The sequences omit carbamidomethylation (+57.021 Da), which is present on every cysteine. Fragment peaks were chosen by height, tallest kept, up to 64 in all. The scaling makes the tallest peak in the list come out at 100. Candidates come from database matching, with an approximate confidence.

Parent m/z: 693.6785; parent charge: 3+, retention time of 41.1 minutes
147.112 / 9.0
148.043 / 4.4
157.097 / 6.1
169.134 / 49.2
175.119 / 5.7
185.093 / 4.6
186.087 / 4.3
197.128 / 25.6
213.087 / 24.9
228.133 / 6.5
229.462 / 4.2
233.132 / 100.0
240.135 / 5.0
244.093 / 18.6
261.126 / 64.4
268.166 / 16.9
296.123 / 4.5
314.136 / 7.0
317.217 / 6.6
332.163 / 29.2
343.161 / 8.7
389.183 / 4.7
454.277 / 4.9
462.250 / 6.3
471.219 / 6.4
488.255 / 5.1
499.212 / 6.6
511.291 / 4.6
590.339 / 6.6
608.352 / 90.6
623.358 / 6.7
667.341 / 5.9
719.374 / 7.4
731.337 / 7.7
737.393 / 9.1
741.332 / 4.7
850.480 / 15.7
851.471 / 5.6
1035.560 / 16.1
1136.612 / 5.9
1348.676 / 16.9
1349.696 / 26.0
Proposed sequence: M(ox)LAGVDQPDTGQLEPGHGLK, probability 0.99
Mods: oxidation on M1; Elemental formula: C88H143N25O31S; Calculated mass: 2078.0103 Da; Precursor error: +1.6 ppm; Share of listed intensity explained: 80%; Backbone bonds with an ion: 14 of 19; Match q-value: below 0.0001; Precursor neutral mass: 2078.014 Da; Residues whose order the peaks leave open: M1-L2, D6-Q7, P8-D9, G11-Q12, G18-L19
Annotation: 147.112 y1+; 157.097 GV internal; 185.093 PD-CO internal; 186.087 GQ internal; 197.128 b2-CH4SO+; 213.087 PD internal; 228.133 AGV internal; 233.132 a2+; 244.093 DQ internal; 261.126 b2+; 268.166 b3-CH4SO+; 296.123 PDT-H2O internal; 314.136 PDT internal; 317.217 y3+; 332.163 b3+; 343.161 VDQ internal; 389.183 b4+; 454.277 y4+; 488.255 b5+; 499.212 PDTGQ internal; 511.291 y5+; 608.352 y6+; 667.341 b7-CH4SO+; 719.374 y7-H2O+; 731.337 b7+; 737.393 y7+; 850.480 y8+; 1035.560 y10+; 1136.612 y11+; 1348.676 y13+

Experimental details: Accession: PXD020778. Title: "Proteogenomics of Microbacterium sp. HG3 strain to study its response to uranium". Organism: Microbacterium sp. Experimental condition: strain: HG3. Peptides were produced with trypsin as the protease. The mass spectrometer used for acquisition was Q Exactive HF.